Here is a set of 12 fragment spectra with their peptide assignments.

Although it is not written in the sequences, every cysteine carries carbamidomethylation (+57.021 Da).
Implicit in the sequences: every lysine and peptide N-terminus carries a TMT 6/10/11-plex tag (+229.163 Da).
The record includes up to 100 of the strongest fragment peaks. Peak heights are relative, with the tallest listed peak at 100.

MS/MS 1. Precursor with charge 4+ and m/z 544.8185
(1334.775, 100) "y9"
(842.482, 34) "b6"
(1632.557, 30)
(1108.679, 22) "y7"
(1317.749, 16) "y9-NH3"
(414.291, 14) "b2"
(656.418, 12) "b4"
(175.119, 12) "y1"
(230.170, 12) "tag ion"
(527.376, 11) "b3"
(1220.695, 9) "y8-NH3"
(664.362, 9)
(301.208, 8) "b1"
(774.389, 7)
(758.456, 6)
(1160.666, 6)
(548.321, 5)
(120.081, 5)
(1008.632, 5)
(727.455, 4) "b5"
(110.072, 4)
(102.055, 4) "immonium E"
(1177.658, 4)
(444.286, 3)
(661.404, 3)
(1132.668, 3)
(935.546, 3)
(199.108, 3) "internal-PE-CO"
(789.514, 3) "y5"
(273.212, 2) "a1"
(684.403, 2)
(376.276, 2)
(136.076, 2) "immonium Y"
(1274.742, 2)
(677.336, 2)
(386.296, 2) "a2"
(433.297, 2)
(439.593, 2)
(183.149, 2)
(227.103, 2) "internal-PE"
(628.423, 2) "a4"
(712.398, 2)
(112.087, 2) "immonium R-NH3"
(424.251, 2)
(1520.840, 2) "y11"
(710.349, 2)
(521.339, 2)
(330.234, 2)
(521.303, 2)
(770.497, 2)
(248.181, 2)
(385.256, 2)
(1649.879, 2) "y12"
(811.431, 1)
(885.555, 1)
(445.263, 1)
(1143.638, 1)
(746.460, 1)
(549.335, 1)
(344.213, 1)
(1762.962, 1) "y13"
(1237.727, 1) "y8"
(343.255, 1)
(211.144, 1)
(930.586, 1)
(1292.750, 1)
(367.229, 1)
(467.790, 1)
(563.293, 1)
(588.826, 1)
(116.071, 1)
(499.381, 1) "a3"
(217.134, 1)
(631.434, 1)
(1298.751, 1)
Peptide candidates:
1. ALLEADPEYRGSLKR	0.99
Modifications: only the fixed ones | Intensity explained: 66% | Protein: Small ribosomal subunit protein uS9 (rpsI, P66645) | Protein's organism: Staphylococcus aureus | Neutral mass: 2175.245 Da

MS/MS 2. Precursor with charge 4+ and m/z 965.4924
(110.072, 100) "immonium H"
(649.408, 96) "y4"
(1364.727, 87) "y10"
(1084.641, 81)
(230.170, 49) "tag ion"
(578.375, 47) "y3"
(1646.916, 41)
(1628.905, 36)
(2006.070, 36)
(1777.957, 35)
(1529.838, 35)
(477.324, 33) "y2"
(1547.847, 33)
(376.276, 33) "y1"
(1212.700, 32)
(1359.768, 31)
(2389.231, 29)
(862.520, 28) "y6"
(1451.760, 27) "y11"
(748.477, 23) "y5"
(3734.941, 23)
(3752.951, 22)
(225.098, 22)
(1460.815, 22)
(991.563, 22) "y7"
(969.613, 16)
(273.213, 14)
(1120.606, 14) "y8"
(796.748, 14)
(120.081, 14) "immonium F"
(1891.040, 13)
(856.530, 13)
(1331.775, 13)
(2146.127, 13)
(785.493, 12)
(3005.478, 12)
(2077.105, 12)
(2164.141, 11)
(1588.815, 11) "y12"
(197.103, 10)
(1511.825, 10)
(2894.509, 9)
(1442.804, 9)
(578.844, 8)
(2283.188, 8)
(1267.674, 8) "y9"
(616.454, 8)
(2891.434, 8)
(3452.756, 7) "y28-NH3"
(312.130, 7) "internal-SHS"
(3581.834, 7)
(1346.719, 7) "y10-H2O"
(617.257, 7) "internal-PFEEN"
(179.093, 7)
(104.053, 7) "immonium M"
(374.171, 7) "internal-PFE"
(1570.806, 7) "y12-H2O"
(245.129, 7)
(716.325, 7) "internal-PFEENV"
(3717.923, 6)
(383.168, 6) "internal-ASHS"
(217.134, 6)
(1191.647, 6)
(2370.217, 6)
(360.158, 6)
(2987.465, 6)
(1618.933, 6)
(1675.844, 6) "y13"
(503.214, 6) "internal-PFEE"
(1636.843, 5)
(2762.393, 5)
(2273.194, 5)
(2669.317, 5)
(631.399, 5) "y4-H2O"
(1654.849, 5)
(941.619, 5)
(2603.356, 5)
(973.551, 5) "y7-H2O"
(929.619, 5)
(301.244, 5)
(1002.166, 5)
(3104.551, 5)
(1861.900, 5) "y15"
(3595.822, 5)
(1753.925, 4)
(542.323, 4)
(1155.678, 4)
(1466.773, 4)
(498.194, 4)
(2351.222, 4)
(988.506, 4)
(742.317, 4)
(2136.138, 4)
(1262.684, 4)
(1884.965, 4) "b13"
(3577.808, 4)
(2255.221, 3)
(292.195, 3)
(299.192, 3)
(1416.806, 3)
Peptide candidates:
1. CKEAIDAGFTSVM[Oxidation]IDASHSPFEENVATTK	0.99
Modifications: oxidation on M13 | Intensity explained: 44% | Protein: Fructose-bisphosphate aldolase (fba, P67477) | Protein's organism: Staphylococcus aureus | Neutral mass: 3857.940 Da

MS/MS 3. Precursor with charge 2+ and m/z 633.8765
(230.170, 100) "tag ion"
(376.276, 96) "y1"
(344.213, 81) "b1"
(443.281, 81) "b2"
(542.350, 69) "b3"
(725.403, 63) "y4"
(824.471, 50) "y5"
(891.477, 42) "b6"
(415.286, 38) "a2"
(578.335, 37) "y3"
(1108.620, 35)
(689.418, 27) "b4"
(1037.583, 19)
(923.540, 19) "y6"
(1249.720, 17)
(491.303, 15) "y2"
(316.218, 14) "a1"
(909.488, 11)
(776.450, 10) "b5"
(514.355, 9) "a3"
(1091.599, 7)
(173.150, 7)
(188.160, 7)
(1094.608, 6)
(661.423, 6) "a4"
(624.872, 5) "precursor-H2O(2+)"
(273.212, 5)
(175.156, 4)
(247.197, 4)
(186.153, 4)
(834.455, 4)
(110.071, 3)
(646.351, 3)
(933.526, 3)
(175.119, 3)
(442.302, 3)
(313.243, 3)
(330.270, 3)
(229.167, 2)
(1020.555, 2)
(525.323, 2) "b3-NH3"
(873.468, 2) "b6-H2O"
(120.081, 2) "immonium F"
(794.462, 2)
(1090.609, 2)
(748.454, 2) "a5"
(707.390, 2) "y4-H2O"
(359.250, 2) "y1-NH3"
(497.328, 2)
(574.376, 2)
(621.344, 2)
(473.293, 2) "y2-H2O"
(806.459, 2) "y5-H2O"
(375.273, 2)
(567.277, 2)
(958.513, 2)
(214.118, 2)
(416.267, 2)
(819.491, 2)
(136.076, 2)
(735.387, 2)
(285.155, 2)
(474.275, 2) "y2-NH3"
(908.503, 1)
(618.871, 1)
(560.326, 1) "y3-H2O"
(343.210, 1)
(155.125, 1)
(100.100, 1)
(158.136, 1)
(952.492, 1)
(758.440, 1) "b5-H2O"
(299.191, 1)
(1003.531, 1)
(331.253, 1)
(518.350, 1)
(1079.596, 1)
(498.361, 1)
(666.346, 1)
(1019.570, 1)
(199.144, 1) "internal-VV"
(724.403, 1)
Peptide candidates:
1. NVVFSDK	0.99
Modifications: only the fixed ones | Intensity explained: 80% | Neutral mass: 1265.738 Da

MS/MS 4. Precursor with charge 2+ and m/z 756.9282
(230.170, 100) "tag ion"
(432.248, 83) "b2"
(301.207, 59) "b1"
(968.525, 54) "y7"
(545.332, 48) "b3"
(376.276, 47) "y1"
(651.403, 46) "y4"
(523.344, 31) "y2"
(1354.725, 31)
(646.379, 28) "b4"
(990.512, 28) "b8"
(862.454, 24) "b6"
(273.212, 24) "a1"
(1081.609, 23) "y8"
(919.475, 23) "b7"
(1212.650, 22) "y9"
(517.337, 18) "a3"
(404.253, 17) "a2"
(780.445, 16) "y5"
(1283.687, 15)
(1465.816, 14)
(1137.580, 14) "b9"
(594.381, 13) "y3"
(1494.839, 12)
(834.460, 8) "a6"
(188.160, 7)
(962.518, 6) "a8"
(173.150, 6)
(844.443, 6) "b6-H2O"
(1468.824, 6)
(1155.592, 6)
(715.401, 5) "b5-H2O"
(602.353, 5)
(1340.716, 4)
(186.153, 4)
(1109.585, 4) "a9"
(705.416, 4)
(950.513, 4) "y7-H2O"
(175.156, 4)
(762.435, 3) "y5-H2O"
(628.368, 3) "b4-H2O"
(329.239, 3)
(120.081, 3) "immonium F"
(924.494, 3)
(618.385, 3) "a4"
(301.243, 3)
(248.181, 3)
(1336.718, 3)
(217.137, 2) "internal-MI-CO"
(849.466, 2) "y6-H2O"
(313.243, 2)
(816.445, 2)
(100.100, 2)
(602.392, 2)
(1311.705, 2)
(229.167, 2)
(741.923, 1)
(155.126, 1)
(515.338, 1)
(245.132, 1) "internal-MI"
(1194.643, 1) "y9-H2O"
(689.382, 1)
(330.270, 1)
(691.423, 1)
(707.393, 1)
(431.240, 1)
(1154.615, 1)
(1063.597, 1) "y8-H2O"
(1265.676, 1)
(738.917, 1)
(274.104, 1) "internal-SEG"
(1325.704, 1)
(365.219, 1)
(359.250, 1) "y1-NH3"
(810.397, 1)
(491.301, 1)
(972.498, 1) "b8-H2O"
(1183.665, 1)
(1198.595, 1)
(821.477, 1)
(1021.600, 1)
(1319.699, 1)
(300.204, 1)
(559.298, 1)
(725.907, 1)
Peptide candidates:
1. AMITSEGAFK	0.99
Modifications: only the fixed ones | Intensity explained: 82% | Neutral mass: 1511.842 Da

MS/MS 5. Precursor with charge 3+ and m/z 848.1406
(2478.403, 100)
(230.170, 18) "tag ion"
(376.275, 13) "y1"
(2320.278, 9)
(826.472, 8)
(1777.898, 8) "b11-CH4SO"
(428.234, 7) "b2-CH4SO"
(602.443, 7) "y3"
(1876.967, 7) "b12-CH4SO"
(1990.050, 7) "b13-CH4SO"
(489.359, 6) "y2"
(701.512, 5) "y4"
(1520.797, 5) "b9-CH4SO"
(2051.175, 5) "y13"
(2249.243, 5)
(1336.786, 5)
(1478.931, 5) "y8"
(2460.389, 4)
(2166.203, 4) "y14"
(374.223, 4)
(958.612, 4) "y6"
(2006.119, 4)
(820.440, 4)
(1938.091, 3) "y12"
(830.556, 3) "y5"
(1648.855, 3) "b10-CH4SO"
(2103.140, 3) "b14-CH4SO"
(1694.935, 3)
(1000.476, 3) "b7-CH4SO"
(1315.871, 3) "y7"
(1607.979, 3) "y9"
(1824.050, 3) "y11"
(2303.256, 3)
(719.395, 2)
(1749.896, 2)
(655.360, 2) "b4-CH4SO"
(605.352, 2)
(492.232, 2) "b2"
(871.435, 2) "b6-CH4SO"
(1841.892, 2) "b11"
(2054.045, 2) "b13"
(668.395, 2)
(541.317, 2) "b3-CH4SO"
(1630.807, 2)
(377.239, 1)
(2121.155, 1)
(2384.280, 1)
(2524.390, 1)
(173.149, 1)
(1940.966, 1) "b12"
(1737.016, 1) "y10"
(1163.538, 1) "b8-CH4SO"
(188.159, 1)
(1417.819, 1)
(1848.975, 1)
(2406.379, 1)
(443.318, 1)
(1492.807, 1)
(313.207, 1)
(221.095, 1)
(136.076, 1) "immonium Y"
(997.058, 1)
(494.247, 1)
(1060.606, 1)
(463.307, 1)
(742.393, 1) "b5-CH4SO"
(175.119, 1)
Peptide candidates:
1. M[Oxidation]DINSEEYKQEVLIK	0.99
Modifications: oxidation on M1 | Intensity explained: 44% | Neutral mass: 2541.400 Da

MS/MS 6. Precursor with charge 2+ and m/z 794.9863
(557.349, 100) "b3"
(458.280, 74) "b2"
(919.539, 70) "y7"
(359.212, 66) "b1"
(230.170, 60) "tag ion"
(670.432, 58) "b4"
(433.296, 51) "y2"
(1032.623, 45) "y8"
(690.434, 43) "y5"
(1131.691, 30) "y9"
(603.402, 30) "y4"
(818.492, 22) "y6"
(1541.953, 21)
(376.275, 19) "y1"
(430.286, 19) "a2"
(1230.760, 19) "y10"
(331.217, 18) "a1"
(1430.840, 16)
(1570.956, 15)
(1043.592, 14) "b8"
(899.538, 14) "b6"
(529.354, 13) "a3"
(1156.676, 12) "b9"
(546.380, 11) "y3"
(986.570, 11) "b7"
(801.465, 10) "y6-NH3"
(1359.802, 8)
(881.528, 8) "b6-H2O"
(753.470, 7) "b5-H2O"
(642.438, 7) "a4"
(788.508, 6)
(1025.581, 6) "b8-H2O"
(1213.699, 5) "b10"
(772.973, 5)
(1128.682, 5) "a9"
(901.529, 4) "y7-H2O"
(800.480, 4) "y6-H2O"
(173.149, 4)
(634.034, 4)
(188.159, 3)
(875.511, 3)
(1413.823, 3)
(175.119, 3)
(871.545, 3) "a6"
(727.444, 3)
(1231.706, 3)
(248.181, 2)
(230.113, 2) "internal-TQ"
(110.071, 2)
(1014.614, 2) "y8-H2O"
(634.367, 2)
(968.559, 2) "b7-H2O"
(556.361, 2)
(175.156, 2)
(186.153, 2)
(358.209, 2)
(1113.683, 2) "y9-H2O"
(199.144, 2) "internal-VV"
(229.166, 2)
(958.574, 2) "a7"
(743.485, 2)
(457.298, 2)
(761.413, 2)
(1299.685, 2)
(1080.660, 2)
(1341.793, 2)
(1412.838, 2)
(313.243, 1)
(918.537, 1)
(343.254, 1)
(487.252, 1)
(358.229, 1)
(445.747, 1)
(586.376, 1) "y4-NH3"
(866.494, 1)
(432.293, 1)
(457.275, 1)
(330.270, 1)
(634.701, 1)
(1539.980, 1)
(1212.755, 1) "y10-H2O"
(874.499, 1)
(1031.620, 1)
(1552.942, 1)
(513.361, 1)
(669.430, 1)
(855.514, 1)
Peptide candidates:
1. EVVITQSGIGK	0.99
Modifications: only the fixed ones | Intensity explained: 86% | Protein: 5'-methylthioadenosine/S-adenosylhomocysteine nucleosidase (mtnN, Q99TQ0) | Protein's organism: Staphylococcus aureus | Neutral mass: 1587.958 Da

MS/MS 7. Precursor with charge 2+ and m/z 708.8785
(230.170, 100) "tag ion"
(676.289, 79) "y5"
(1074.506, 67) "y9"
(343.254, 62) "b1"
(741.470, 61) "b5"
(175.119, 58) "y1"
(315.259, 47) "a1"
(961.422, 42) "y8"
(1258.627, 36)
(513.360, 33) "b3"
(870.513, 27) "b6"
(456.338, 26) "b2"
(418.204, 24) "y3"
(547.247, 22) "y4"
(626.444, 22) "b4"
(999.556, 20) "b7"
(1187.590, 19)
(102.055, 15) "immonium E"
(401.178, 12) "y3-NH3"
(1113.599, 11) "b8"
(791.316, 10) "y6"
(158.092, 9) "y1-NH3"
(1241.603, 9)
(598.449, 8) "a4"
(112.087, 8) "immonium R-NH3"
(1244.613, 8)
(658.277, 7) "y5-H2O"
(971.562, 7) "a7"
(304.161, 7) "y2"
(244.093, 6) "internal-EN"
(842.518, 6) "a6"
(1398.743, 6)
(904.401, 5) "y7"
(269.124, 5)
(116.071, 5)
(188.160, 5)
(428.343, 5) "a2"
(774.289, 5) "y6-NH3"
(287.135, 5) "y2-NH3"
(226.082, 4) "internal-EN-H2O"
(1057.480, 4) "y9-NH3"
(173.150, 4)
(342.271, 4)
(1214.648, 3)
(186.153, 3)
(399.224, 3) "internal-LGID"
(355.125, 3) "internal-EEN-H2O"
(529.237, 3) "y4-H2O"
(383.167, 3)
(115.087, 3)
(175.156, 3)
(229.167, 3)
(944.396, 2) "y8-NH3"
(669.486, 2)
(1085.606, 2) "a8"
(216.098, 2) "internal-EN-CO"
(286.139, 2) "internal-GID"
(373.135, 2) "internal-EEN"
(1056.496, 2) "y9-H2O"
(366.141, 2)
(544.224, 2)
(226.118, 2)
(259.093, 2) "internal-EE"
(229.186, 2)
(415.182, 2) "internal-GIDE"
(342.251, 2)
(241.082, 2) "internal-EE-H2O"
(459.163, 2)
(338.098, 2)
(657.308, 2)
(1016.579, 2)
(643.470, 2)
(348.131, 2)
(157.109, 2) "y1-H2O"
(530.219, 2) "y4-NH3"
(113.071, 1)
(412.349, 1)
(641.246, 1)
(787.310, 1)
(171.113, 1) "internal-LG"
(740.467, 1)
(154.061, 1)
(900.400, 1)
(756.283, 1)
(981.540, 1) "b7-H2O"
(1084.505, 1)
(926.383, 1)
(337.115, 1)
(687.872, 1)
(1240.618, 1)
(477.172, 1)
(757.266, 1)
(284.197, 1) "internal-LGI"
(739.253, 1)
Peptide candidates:
1. ILGIDEENER	0.99
Modifications: only the fixed ones | Intensity explained: 84% | Protein: Small ribosomal subunit protein bS1 (rpsA, Q99U14) | Protein's organism: Staphylococcus aureus | Neutral mass: 1415.742 Da

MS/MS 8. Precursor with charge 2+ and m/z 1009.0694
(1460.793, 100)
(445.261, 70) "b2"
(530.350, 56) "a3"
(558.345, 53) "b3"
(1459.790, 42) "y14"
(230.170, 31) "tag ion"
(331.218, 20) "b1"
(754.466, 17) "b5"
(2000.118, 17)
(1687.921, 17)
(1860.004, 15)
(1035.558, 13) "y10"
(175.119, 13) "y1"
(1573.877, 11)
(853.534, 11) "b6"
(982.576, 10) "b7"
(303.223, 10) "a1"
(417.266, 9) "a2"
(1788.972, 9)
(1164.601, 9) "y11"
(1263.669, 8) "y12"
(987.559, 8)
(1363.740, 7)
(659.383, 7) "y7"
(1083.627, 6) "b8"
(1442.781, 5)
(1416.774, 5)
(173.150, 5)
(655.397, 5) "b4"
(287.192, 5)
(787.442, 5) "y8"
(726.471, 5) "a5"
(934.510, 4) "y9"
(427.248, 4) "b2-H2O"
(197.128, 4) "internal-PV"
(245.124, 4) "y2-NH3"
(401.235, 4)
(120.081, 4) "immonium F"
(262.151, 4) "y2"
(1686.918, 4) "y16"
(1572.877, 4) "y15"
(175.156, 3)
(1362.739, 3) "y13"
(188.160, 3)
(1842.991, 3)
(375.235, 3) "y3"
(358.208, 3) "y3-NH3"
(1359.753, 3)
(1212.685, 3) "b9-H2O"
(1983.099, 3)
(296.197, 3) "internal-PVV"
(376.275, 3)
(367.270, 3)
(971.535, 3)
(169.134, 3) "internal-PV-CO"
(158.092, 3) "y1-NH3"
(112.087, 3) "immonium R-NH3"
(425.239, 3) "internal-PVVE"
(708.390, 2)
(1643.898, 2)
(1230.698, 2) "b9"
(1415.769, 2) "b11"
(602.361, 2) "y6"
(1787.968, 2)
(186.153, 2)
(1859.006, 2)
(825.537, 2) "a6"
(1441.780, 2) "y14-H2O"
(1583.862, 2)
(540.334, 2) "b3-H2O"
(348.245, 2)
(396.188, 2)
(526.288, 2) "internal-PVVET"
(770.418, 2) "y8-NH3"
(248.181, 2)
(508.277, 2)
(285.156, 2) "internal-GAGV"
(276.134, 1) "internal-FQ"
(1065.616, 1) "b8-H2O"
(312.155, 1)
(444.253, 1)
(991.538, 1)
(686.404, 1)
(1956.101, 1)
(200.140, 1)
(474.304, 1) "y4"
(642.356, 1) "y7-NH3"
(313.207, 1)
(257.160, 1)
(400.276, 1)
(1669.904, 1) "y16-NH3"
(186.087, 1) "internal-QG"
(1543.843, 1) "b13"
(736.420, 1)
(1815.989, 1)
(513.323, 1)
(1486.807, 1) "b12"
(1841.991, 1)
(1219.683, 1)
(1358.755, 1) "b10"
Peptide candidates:
1. TNLPVVETFQGAGVISR	0.99
Modifications: only the fixed ones | Intensity explained: 64% | Neutral mass: 2016.124 Da

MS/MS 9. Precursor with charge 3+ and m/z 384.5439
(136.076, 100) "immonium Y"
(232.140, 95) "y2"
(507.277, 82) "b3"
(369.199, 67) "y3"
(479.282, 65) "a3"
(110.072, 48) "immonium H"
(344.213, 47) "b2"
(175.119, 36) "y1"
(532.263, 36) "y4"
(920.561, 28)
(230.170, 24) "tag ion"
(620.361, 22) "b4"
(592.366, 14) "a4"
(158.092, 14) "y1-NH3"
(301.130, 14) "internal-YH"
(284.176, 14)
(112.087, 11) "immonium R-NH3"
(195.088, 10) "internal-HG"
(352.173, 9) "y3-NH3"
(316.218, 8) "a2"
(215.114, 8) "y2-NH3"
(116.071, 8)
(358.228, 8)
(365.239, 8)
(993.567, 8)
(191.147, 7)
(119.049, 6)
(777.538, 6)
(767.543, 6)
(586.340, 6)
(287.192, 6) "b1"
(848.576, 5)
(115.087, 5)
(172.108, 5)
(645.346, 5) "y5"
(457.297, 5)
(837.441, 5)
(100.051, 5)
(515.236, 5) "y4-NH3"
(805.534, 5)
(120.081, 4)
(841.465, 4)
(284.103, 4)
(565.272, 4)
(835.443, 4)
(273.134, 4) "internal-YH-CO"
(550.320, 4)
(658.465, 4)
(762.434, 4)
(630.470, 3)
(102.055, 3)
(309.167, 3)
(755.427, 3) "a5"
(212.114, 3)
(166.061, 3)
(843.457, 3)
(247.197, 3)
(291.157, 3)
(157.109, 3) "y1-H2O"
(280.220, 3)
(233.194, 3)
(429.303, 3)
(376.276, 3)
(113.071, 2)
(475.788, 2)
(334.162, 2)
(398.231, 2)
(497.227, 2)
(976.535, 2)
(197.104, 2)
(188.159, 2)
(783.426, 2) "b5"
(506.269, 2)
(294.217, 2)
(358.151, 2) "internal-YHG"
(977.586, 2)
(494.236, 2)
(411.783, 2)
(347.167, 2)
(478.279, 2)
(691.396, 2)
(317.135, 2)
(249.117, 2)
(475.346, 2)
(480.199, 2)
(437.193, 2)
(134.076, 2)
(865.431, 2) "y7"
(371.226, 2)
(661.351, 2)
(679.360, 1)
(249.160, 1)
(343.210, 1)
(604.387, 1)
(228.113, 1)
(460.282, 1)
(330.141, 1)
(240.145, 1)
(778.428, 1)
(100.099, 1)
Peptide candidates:
1. GGYLYHGR	0.99
Modifications: only the fixed ones | Intensity explained: 74% | Protein: Large ribosomal subunit protein uL18 (rplR, Q99S37) | Protein's organism: Staphylococcus aureus | Neutral mass: 1150.610 Da

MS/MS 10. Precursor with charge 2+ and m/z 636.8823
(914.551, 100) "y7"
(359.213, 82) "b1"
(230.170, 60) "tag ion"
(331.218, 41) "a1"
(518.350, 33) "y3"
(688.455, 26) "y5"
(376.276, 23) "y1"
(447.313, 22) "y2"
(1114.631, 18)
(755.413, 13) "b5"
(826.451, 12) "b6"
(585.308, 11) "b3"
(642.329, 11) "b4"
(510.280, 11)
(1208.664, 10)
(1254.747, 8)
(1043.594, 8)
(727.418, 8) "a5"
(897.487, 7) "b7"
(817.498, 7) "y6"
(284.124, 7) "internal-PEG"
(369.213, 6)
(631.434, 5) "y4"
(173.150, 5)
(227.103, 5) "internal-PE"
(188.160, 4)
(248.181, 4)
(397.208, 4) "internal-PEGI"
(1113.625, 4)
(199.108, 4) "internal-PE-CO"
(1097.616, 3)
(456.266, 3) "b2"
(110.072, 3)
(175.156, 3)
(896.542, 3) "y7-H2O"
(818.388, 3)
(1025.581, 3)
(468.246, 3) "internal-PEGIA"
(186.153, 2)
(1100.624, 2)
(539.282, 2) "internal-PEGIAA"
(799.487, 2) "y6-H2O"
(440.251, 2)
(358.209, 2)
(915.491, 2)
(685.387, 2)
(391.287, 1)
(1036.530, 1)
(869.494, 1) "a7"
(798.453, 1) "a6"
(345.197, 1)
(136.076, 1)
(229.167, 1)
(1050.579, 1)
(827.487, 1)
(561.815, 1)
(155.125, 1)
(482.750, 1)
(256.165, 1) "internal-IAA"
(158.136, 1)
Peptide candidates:
1. EPEGIAAK	0.99
Modifications: only the fixed ones | Intensity explained: 81% | Protein: ATP-dependent Clp protease ATP-binding subunit ClpC (clpC, Q99W78) | Protein's organism: Staphylococcus aureus | Neutral mass: 1271.750 Da

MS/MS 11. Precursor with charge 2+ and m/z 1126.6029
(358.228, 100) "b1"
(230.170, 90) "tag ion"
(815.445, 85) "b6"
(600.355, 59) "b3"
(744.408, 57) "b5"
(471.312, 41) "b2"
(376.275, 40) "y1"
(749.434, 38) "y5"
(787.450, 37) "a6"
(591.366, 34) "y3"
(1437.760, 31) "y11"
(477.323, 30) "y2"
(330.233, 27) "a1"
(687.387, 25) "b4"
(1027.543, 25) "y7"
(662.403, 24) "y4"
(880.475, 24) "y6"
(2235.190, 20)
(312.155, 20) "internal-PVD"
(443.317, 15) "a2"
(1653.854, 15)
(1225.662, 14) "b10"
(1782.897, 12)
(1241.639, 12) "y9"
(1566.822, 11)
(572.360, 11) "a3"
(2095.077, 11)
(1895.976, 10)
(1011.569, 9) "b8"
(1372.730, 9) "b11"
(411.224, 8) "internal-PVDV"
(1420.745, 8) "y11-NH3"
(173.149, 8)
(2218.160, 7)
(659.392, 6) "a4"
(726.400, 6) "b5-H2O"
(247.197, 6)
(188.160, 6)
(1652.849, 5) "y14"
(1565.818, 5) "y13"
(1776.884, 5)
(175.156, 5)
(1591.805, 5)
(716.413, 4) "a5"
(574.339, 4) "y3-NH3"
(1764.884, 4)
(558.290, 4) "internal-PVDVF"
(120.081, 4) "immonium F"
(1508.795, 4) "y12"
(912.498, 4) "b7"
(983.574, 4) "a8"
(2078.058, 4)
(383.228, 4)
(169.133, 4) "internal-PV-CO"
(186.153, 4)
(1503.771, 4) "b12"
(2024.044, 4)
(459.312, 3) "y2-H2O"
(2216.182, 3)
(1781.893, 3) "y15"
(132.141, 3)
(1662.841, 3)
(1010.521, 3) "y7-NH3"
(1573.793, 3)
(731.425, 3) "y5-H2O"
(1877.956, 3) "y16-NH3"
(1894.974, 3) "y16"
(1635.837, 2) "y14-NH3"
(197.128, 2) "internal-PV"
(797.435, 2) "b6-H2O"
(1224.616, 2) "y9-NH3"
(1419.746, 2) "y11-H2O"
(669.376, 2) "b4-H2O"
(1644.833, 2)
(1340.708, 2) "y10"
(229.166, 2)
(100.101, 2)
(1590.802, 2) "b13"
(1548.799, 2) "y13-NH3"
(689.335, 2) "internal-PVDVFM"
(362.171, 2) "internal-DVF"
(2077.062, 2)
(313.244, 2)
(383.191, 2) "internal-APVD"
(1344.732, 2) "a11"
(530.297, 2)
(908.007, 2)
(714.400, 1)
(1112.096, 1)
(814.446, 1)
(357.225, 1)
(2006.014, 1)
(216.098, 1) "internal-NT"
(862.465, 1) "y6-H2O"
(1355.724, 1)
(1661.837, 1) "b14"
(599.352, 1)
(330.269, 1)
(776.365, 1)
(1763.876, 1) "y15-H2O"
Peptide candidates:
1. QIESGAPVDVFMSANTK	0.99
Modifications: only the fixed ones | Intensity explained: 85% | Neutral mass: 2251.191 Da

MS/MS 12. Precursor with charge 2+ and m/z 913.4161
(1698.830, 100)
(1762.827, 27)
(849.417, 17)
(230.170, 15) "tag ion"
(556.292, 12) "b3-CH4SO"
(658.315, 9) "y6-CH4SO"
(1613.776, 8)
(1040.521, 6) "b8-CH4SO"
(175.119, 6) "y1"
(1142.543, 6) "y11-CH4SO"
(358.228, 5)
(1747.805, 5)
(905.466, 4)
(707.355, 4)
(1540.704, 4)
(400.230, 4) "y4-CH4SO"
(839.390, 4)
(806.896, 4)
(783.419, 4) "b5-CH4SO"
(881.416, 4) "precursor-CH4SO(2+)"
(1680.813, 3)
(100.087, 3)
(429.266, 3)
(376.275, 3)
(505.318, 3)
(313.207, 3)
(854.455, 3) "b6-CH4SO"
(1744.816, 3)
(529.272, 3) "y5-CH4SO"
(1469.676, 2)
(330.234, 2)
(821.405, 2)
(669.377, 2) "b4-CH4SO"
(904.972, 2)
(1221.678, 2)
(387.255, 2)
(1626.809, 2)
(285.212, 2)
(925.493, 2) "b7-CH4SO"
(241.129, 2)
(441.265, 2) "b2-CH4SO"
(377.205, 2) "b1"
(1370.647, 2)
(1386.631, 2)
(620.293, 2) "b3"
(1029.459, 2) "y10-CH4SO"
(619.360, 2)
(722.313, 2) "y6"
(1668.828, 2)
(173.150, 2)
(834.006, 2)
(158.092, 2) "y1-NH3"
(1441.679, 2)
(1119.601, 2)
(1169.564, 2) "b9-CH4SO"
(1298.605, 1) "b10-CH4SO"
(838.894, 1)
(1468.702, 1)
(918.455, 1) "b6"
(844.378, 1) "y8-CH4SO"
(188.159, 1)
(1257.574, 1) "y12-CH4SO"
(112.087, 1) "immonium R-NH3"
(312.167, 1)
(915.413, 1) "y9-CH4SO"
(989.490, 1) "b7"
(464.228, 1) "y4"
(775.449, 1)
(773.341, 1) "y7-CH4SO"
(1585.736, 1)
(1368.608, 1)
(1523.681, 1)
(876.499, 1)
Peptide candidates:
1. M[Oxidation]QDLNAADEEAAM[Oxidation]R	0.90
Modifications: oxidation on M1 and oxidation on M13 | Intensity explained: 28% | Protein: Large ribosomal subunit protein uL11 (rplK, P0A0F1) | Protein's organism: Staphylococcus aureus | Neutral mass: 1824.818 Da

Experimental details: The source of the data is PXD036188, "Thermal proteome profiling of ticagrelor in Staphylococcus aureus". Biological source: Staphylococcus aureus. The protease used was trypsin. Instrument used: Q Exactive.